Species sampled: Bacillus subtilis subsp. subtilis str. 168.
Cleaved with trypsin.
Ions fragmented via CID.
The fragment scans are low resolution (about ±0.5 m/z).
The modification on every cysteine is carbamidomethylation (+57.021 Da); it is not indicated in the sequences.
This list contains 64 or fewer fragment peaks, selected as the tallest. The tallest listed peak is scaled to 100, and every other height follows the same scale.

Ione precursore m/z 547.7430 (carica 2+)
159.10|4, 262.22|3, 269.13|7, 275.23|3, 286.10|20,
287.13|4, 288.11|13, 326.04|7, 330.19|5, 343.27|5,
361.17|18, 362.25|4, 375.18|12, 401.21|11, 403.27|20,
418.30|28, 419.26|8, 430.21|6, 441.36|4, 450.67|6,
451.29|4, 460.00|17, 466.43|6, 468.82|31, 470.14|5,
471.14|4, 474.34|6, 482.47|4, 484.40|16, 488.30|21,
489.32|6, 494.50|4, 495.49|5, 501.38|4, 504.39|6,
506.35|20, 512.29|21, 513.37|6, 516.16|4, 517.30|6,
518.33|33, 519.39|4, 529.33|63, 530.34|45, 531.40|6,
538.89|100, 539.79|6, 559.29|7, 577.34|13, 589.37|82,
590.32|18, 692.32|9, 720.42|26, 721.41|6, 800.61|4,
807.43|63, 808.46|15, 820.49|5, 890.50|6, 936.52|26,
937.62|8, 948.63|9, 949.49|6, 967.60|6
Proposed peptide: SAESMADGAQK
Estimated confidence: almost certain
Modified residues: none; Calculated monoisotopic mass: 1093.4710 Da; Precursor error: +0.4 ppm; From protein: Succinate--CoA ligase [ADP-forming] subunit beta (sucC, P80886); Protein's organism: Bacillus subtilis; Termini: one end was not made by the enzyme; Stretches of unproven order: G8-A9, Q10-K11
Assigned peaks: y2 (275.23); y4 (403.27); y5 (518.33); y6 (589.37); y7 (720.42); y8 (807.43); y9 (936.52); y9(2+) (468.82); y10(2+) (504.39); b2 (159.10); b3 (288.11); b4 (375.18); b5 (506.35); b6 (577.34); b7 (692.32); b9 (820.49); y5-NH3 (501.38); y9-H2O(2+) (460.00); b5-H2O (488.30); b6-H2O (559.29); parent-H2O(2+) (538.89); b5-H2O+i (489.32); y5+i (519.39); y6+i (590.32); y8+i (808.46); y9+i (937.62)